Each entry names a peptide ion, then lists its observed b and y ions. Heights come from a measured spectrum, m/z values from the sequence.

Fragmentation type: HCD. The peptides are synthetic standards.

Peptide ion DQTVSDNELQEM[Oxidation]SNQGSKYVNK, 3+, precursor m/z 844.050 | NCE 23
1. 1144.029 <5698> y20(2+)
2. 1093.505 <3899> y19(2+)
3. 1043.971 <10000> y18(2+)
4. 1000.455 <1500> y17(2+)
5. 942.941 <600> y16(2+)
6. 885.920 <300> y15(2+)
7. 821.399 <600> y14(2+)
8. 795.436 <200> y7
9. 764.857 <300> y13(2+)
10. 700.827 <400> y12(2+)
11. 636.306 <200> y11(2+)
12. 531.241 <200> b5
13. 523.287 <200> y4
14. 444.209 <300> b4
15. 360.224 <100> y3
16. 345.140 <1600> b3
17. 244.093 <3501> b2

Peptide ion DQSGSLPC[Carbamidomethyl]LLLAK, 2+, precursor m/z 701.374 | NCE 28
1. 1158.655 <4199> y11
2. 1071.623 <2000> y10
3. 1014.602 <1000> y9
4. 927.570 <1100> y8
5. 814.486 <10000> y7
6. 717.433 <100> y6
7. 588.262 <600> b6
8. 557.402 <300> y5
9. 475.178 <400> b5
10. 444.318 <300> y4
11. 407.746 <300> y7(2+)
12. 388.146 <100> b4
13. 331.234 <500> y3
14. 331.125 <500> b3
15. 244.093 <3000> b2
16. 218.150 <700> y2
17. 147.113 <600> y1

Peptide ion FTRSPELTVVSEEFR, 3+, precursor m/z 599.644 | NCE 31
1. 1031.552 <2000> b9
2. 966.489 <1300> y8
3. 932.484 <2900> b8
4. 865.441 <2200> y7
5. 831.436 <2100> b7
6. 825.428 <100> y14(2+)
7. 766.373 <9600> y6
8. 718.352 <2900> b6
9. 667.305 <10000> y5
10. 580.273 <1899> y4
11. 516.280 <500> b9(2+)
12. 492.257 <100> b4
13. 466.745 <1100> b8(2+)
14. 451.230 <1100> y3
15. 433.224 <100> y7(2+)
16. 416.222 <200> b7(2+)
17. 383.690 <100> y6(2+)
18. 359.680 <500> b6(2+)
19. 322.187 <1700> y2
20. 175.119 <600> y1

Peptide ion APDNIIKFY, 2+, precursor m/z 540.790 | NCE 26
1. 1009.535 <300> y8
2. 912.483 <1801> y7
3. 899.499 <1100> b8
4. 797.456 <800> y6
5. 752.430 <1300> b7
6. 683.413 <600> y5
7. 624.335 <1400> b6
8. 570.329 <3000> y4
9. 511.251 <2000> b5
10. 505.271 <10000> y8(2+)
11. 457.245 <2600> y3
12. 450.253 <1000> b8(2+)
13. 398.167 <800> b4
14. 329.150 <2700> y2
15. 284.124 <600> b3
16. 182.081 <2500> y1
17. 169.097 <900> b2

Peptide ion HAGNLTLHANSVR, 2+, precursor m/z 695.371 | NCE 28
1. 1252.676 <2856> y12
2. 1181.639 <10000> y11
3. 1010.574 <1428> y9
4. 915.480 <1428> b9
5. 897.490 <4285> y8
6. 796.442 <1428> y7
7. 683.358 <4285> y6
8. 626.841 <5713> y12(2+)
9. 591.323 <2856> y11(2+)
10. 546.299 <1428> y5
11. 493.252 <2856> b5
12. 380.168 <1428> b4
13. 209.103 <8569> b2
14. 175.119 <1428> y1

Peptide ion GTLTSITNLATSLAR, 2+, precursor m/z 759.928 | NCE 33
1. 1360.779 <200> y13
2. 1247.695 <2300> y12
3. 1146.648 <4900> y11
4. 1059.616 <3101> y10
5. 946.532 <10000> y9
6. 901.499 <100> b9
7. 845.484 <3201> y8
8. 731.441 <1801> y7
9. 674.372 <200> b7
10. 618.357 <3999> y6
11. 573.324 <200> b6
12. 547.320 <2100> y5
13. 460.240 <400> b5
14. 446.272 <1100> y4
15. 373.208 <1300> b4
16. 359.240 <400> y3
17. 272.160 <400> b3
18. 246.156 <700> y2
19. 175.119 <800> y1
20. 159.076 <400> b2

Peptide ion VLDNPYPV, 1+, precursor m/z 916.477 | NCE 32
1. 702.346 <1400> b6
2. 539.282 <3701> b5
3. 475.255 <1600> y4
4. 442.230 <4600> b4
5. 378.202 <600> y3
6. 328.187 <1200> b3
7. 215.139 <10000> y2
8. 213.160 <1700> b2

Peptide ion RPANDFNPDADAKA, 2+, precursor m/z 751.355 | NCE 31
1. 1284.560 <6401> b12
2. 1213.523 <10000> b11
3. 1098.496 <2100> b10
4. 1027.459 <4700> b9
5. 948.442 <600> y9
6. 815.379 <8501> b7
7. 706.831 <700> b13(2+)
8. 701.337 <1801> b6
9. 687.331 <1700> y7
10. 642.784 <300> b12(2+)
11. 607.265 <1700> b11(2+)
12. 554.268 <2700> b5
13. 549.752 <700> b10(2+)
14. 514.233 <800> b9(2+)
15. 475.251 <1500> y5
16. 456.720 <300> b8(2+)
17. 408.193 <700> b7(2+)
18. 404.214 <800> y4
19. 289.187 <3799> y3
20. 254.161 <1000> b2
21. 218.150 <4700> y2

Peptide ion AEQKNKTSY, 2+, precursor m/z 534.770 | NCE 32
1. 868.452 <2964> y7
2. 800.426 <3579> b7
3. 740.394 <9258> y6
4. 699.378 <2469> b6
5. 612.299 <5186> y5
6. 571.283 <2469> b5
7. 499.251 <2469> y8(2+)
8. 498.256 <1357> y4
9. 444.233 <4692> b8(2+)
10. 434.730 <4443> y7(2+)
11. 400.717 <2346> b7(2+)
12. 370.161 <1357> y3
13. 329.146 <3210> b3
14. 269.113 <10000> y2
15. 201.087 <9507> b2
16. 182.081 <8643> y1